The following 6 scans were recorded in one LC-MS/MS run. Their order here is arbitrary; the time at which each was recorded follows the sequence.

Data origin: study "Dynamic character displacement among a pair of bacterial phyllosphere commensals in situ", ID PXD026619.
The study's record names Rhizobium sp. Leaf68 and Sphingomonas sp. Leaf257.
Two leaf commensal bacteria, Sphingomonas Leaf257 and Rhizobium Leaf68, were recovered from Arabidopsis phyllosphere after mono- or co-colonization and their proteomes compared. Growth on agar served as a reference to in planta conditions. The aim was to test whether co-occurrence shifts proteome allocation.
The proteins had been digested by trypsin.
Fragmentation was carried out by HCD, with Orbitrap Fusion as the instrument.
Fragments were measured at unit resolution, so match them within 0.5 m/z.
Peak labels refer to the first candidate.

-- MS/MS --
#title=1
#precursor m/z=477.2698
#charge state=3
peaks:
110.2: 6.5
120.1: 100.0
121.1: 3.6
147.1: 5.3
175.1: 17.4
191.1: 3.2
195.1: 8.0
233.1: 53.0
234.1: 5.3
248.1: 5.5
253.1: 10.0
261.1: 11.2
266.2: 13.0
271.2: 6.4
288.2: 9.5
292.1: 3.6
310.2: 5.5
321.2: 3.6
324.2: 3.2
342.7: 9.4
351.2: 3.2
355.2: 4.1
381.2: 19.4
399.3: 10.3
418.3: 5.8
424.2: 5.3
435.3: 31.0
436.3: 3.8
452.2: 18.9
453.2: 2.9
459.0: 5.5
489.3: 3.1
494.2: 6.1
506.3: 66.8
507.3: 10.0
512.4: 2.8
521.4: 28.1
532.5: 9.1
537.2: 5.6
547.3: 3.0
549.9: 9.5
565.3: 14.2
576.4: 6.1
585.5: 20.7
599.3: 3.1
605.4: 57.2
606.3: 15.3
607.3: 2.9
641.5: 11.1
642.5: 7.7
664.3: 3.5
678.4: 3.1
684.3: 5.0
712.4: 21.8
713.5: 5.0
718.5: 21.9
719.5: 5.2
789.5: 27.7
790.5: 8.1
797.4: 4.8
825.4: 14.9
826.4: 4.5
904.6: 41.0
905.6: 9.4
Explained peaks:
175.1 y1 +R
288.2 y2 +L
435.3 y3 +F
506.3 y4 +A
605.4 y5 +V
718.5 y6 +I
789.5 y7 +A
904.6 y8 +D
521.4 y9++ +H
549.9 y10++ +G
585.5 y11++ +A
261.1 b2 +FL
321.2 b6++
712.4 b7 +A
825.4 b8 +I
418.3 y3-NH3
233.1 a2
110.2 immonium H
120.1 immonium F
436.3 y3 13C
507.3 y4 13C
606.3 y5 13C
713.5 b7 13C
719.5 y6 13C
790.5 y7 13C
826.4 b8 13C
905.6 y8 13C
Candidate peptides: {"FLAGHDAIVAFLR": "99%"}
RT (min): 88.2

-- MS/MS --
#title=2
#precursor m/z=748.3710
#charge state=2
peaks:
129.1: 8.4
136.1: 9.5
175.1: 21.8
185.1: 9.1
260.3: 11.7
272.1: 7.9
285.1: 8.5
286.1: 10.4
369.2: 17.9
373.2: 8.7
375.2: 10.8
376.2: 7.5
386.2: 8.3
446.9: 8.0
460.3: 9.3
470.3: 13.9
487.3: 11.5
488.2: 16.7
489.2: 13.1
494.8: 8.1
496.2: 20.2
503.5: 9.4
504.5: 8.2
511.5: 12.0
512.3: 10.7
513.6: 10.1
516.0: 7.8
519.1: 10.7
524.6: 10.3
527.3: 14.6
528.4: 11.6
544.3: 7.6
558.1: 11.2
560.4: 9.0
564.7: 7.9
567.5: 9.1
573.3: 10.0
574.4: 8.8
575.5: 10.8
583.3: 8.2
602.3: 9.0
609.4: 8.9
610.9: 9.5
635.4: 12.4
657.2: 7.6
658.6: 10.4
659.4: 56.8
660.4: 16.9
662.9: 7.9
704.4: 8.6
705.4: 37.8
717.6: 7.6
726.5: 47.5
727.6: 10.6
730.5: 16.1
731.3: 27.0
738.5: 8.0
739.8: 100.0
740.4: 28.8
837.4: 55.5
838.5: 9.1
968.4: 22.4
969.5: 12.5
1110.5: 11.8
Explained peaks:
175.1 y1 +R
386.2 y3 +PN
487.3 y4 +T
659.4 y6 +TA
837.4 b7
1110.5 b10 +TAT
272.1 y2-NH3
369.2 y3-NH3
704.4 b6-H2O
705.4 b6-NH3
129.1 a1
739.8 precursor-H2O++
136.1 immonium Y
660.4 y6 13C
838.5 b7 13C
Candidate peptides: {"RLYGMTDTATPNR": "99%"}
RT (min): 31.0

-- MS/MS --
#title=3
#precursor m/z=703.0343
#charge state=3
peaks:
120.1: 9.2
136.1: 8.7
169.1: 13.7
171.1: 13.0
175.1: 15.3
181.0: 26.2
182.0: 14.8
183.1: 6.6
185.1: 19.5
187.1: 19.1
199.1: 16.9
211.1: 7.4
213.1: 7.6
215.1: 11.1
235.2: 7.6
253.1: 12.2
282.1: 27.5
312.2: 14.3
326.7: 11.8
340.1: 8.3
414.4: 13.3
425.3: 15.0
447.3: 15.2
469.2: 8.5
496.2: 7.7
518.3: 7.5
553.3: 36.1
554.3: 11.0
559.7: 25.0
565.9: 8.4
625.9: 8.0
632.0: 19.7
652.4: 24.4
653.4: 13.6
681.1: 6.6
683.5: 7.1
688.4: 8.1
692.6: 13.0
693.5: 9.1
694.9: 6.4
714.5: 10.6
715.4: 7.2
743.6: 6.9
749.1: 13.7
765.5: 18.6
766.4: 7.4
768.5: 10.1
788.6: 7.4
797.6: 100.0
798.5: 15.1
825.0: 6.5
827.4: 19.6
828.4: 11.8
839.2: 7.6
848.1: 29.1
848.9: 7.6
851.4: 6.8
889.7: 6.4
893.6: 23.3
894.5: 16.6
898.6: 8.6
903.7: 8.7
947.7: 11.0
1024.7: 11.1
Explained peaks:
175.1 y1 +R
425.3 y3 +LH
213.1 y3++
553.3 y4 +Q
652.4 y5 +V
326.7 y5++
765.5 y6 +L
893.6 y8 +GA
447.3 y8++
1024.7 y9 +M
692.6 y12++ +EET
749.1 y13++ +L
797.6 y14++ +P
848.1 y15++ +T
565.9 y15+++
632.0 y17+++ +PT
215.1 b2 +VD
683.5 y12-H2O++
788.6 y14-H2O++
496.2 b5-H2O
187.1 a2
312.2 y2 or b3
898.6 y16++ or b17++
554.3 y4 13C
653.4 y5 13C
766.4 y6 13C
894.5 y8 13C
Candidate peptides: {"VDPTTPLEETMGALVQLHR": "99%"}
RT (min): 102.9

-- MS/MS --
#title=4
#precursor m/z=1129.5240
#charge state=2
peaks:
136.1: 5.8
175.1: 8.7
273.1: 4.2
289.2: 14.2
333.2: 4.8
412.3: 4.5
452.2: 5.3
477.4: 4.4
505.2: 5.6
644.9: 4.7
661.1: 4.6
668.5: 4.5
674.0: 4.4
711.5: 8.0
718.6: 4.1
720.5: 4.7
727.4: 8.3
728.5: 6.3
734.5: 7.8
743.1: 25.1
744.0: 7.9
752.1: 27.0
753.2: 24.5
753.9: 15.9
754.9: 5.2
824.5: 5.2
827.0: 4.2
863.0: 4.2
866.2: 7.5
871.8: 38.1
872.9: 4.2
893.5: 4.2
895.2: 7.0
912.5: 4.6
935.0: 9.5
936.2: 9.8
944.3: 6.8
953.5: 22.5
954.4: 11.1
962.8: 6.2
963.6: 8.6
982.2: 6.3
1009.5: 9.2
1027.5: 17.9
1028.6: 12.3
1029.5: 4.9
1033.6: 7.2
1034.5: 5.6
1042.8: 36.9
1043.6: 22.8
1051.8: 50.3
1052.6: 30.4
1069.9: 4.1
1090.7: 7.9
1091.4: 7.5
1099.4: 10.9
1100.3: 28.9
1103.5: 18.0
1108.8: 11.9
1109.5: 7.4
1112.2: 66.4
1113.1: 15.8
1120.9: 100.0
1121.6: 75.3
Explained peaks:
175.1 y1 +R
289.2 y2 +N
505.2 y4 +SE
824.5 y6 +YR
953.5 y7 +E
674.0 y10++ +DYD
752.1 y11++ +R
866.2 y13++ +LD
273.1 b3 +SGQ
912.5 b9
1027.5 b10 +D
1042.8 b18++
1009.5 b10-H2O
1120.9 precursor-H2O++
136.1 immonium Y
954.4 y7 13C
1028.6 b10 13C
Candidate peptides: {"SGQIAALDRDYDEYRSENR": "99%"}
RT (min): 44.1

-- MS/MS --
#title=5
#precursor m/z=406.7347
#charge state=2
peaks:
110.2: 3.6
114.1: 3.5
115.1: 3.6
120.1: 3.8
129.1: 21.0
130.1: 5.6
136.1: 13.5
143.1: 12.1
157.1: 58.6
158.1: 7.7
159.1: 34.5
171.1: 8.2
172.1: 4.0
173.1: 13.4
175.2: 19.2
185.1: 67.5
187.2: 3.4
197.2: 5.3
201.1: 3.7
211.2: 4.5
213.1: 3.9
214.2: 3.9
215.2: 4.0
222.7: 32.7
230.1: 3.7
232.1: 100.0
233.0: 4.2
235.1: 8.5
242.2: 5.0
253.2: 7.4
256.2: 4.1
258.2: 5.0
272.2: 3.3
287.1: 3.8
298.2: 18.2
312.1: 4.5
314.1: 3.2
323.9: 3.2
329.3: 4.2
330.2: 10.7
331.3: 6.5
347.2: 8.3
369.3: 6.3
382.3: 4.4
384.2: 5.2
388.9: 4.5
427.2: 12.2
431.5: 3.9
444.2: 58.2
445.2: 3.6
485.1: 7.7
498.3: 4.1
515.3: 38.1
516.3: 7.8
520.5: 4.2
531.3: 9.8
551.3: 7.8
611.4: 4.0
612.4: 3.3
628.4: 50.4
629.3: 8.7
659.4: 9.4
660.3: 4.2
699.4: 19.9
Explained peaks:
175.2 y1 +R
232.1 y2 +G
347.2 y3 +D
444.2 y4 +P
222.7 y4++
515.3 y5 +A
628.4 y6 +L
699.4 y7 +A
185.1 b2 +LA
298.2 b3 +L
369.3 b4 +A
215.2 y2-NH3
329.3 y3-H2O
330.2 y3-NH3
427.2 y4-NH3
498.3 y5-NH3
611.4 y6-NH3
157.1 a2
445.2 y4 13C
516.3 y5 13C
629.3 y6 13C
Candidate peptides: {"LALAPDGR": "99%"}
RT (min): 32.7

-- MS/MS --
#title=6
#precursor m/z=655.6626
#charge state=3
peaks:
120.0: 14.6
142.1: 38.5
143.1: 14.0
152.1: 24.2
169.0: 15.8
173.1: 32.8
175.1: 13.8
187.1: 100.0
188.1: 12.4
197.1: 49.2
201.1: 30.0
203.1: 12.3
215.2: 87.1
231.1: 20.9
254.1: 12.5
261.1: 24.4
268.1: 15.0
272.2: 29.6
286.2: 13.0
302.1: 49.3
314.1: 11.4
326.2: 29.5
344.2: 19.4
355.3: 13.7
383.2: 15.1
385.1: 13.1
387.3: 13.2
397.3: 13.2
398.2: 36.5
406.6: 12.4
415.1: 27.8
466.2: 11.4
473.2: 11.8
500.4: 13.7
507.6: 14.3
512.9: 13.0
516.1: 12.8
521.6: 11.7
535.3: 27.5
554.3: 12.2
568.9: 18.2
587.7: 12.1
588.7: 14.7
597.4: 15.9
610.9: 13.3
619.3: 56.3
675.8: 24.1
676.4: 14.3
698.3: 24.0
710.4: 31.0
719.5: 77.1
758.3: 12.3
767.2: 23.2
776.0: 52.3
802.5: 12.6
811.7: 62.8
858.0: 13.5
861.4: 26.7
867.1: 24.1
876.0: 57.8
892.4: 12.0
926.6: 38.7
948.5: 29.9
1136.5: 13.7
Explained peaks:
261.1 y2 +NK
398.2 y3 +H
535.3 y4 +H
698.3 y5 +Y
861.4 y6 +Y
948.5 y7 +S
1136.5 y9 +ST
568.9 y9++
619.3 y10++ +T
675.8 y11++ +L
719.5 y12++ +S
776.0 y13++ +L
811.7 y14++ +A
876.0 y15++ +E
926.6 y16++ +T
215.2 b2 +LT
344.2 b3 +E
867.1 y15-H2O++
197.1 b2-H2O
326.2 b3-H2O
397.3 b4-H2O
597.4 b6-H2O
187.1 a2
387.3 a4
415.1 b4 or b8++
500.4 b10-H2O++ or a5
710.4 b7-H2O or y12-H2O++
Candidate peptides: {"LTEALSLTSTSYYHHNK": "99%"}
RT (min): 47.9